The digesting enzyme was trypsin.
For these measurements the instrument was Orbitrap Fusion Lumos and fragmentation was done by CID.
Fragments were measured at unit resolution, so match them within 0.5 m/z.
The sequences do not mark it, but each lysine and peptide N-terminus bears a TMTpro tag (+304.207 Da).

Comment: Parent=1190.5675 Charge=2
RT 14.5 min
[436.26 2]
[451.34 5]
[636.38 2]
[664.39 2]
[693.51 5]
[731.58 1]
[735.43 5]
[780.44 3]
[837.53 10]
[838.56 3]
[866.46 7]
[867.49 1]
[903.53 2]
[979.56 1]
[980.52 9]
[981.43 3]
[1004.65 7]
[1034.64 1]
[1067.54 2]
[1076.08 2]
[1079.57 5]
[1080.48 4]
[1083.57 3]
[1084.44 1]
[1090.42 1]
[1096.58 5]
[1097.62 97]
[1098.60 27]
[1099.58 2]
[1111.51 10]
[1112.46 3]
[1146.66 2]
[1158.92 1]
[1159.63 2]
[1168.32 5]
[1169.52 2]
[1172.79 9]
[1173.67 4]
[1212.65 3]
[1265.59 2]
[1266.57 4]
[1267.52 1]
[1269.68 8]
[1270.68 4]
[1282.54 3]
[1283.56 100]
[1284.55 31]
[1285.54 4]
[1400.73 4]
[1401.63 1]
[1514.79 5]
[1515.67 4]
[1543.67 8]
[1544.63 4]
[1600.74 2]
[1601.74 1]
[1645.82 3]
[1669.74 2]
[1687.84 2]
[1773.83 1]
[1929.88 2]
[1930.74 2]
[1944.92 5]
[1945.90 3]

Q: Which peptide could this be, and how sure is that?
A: MGGGGAMNMGDPYGSGGQK 99%

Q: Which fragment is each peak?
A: 451.34 -> y1 | 693.51 -> y4 | 780.44 -> y5 | 837.53 -> y6 | 1097.62 -> y8 | 1212.65 -> y9 | 1269.68 -> y10 | 1400.73 -> y11 | 1514.79 -> y12 | 1645.82 -> y13 | 1944.92 -> y18 | 436.26 -> b1 | 664.39 -> b5 | 735.43 -> b6 | 866.46 -> b7 | 980.52 -> b8 | 1111.51 -> b9 | 1283.56 -> b11 | 1543.67 -> b13 | 1600.74 -> b14 | 1687.84 -> b15 | 1929.88 -> b18 | 1079.57 -> y8-H2O | 1265.59 -> b11-H2O | 1266.57 -> b11-NH3 | 1669.74 -> b15-H2O | 1083.57 -> a9 | 867.49 -> b7 M+1 | 981.43 -> b8 M+1 | 1080.48 -> y8-H2O M+1 | 1098.60 -> y8 M+1 | 1112.46 -> b9 M+1 | 1267.52 -> b11-NH3 M+1 | 1270.68 -> y10 M+1 | 1284.55 -> b11 M+1 | 1401.63 -> y11 M+1 | 1544.63 -> b13 M+1 | 1601.74 -> b14 M+1 | 1930.74 -> b18 M+1 | 1945.90 -> y18 M+1

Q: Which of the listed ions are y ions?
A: y1, y4, y5, y6, y8, y9, y10, y11, y12, y13 and y18.

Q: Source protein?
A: Splicing factor, proline- and glutamine-rich (SFPQ, P23246), residues 612 to 630.

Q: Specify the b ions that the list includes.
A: b1, b5, b6, b7, b8, b9, b11, b13, b14, b15 and b18.